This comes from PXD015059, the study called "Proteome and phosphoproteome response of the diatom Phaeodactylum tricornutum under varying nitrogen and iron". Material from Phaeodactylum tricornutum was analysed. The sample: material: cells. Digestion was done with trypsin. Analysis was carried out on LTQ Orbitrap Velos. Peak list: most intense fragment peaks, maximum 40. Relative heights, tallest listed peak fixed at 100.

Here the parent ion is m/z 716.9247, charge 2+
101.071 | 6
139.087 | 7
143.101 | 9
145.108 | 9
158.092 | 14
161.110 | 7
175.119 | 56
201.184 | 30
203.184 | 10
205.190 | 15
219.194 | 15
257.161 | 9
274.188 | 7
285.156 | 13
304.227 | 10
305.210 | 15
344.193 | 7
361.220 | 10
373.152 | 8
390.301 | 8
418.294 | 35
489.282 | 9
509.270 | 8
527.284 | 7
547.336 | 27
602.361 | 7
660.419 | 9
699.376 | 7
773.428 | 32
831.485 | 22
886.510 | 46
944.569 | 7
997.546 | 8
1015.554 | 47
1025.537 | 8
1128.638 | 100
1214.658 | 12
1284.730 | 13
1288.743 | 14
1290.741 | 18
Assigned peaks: {"y1 +R": 175.119, "y2 +V": 274.188, "y3 +S": 361.220, "y4 +Q": 489.282, "y5 +L": 602.361, "y7 +GN": 773.428, "y8 +L": 886.510, "y9 +E": 1015.554, "b1 +[iTRAQ8plex]-L": 418.294, "b2 +E": 547.336, "b3 +L": 660.419, "b5 +GN": 831.485, "b6 +L": 944.569, "y1-NH3": 158.092, "y2-NH3": 257.161, "y3-NH3": 344.193, "y6-NH3": 699.376, "y9-H2O": 997.546, "a1": 390.301, "int. LGN": 285.156, "imm Q": 101.071, "cleaved tag": 305.210}
Interpretation: [iTRAQ8plex]-LELGNLQSVR
Match confidence: 99%
Formula: C55[13C]7H109N18[15N]O19; Calculated mass: 1431.8352 Da; Explained intensity: 57%; Bonds covered: 8 of 9; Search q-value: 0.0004; Organism: Phaeodactylum tricornutum; Precursor neutral mass: 1431.835 Da